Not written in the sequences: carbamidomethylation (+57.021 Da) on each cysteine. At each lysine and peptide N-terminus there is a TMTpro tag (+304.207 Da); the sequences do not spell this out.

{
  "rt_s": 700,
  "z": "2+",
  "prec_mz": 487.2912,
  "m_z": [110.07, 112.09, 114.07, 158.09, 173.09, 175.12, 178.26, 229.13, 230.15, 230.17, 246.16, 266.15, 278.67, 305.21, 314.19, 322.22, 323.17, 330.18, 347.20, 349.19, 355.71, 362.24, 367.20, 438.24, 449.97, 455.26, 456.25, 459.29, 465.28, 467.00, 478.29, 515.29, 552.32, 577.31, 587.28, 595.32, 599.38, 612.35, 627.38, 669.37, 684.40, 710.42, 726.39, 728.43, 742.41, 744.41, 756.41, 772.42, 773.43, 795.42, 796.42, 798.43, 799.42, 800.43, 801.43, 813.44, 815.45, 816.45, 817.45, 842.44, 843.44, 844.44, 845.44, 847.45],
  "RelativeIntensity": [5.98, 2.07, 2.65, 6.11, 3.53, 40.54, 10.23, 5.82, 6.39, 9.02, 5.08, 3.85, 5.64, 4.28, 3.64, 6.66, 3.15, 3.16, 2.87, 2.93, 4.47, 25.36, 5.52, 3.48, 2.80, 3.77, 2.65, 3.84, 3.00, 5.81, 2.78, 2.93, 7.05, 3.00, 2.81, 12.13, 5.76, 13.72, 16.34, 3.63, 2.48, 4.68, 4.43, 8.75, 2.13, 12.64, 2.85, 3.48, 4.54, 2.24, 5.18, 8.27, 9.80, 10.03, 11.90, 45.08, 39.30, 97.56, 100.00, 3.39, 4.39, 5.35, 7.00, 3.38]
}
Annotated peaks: y1 +R (175.12), y2 +A (246.16), y3 +T (347.20), y5 +PA (515.29), y6 +P (612.35), b1 +G (362.24), b2 +P (459.29), b4 +PA (627.38), b5 +T (728.43), y1-NH3 (158.09), y2-NH3 (229.13), y3-NH3 (330.18), y6-NH3 (595.32), b5-H2O (710.42), a4 (599.38), precursor-H2O++ (478.29), internal-PPA (266.15), internal-PPAT (367.20), internal-PPATA (438.24), immonium R-NH3 (112.09), whole tag (305.21)
Suggested sequence: GPPATAR
Reliability: almost certain
Other contenders: none found
PTMs: only the fixed ones
Elemental formula: C36[13C]7H73N11[15N]2O12
Precursor error: +0.1 ppm
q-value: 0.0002
From protein: Heat shock protein beta-8 (Hspb8, Q9JK92)
Neutral mass: 972.568 Da
Residues the ladder does not order: P3-A4

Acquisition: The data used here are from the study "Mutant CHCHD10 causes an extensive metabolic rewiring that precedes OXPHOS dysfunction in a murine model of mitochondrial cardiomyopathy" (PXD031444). The sample was sourced from Mus musculus. Experimental condition: material: heart. Digestion of the proteins employed trypsin. MS instrument: Orbitrap Fusion Lumos | fragmentation: HCD.